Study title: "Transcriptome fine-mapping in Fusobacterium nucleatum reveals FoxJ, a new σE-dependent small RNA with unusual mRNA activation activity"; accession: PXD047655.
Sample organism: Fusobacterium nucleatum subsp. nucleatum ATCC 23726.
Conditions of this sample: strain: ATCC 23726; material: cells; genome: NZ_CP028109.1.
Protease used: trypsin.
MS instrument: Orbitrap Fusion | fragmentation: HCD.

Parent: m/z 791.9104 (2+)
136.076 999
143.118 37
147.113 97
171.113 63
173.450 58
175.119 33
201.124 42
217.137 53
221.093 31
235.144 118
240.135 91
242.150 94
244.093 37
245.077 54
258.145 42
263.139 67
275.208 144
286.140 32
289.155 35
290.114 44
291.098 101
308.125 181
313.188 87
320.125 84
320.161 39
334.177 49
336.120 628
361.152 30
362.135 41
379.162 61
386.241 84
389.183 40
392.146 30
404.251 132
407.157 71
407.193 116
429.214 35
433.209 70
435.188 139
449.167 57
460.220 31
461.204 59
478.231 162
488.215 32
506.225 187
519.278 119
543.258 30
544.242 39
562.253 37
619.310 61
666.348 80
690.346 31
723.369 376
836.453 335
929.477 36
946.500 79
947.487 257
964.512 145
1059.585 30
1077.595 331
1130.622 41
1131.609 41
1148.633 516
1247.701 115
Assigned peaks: 136.076 (imm(Y)); 143.118 (int(VA-CO)); 147.113 (y_1); 171.113 (int(VA)); 221.093 (int(GY)); 235.144 (int(YV-CO)); 240.135 (int(EK-H2O)); 242.150 (int(LQ)); 245.077 (int(DE)); 258.145 (int(EK)); 263.139 (int(YV)); 275.208 (y_2); 308.125 (a_3); 313.188 (int(ALQ)); 320.125 (int(GFD)); 320.161 (int(GYV)); 334.177 (int(YVA)); 336.120 (b_3); 386.241 (y_3-H2O); 392.146 (int(FDE)); 404.251 (y_3); 407.193 (a_4); 433.209 (int(LGFD)); 435.188 (b_4); 449.167 (int(GFDE)); 478.231 (a_5); 488.215 (b_5-H2O); 506.225 (b_5); 519.278 (y_4); 619.310 (b_6); 666.348 (y_5); 723.369 (y_6); 836.453 (y_7); 946.500 (y_8-H2O); 947.487 (y_8-NH3); 964.512 (y_8); 1059.585 (y_9-H2O); 1077.595 (y_9); 1130.622 (y_10-H2O); 1131.609 (y_10-NH3); 1148.633 (y_10); 1247.701 (y_11)
Matches:
* DGYVALQLGFDEKK (confident)
Chemical formula: C72H111N17O23
Calculated monoisotopic mass: 1581.8039 Da
Precursor error: +1.5 ppm
Share of listed intensity explained: 87%
Cleavages seen: 11 of 13
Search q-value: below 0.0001
Measured neutral mass: 1581.806 Da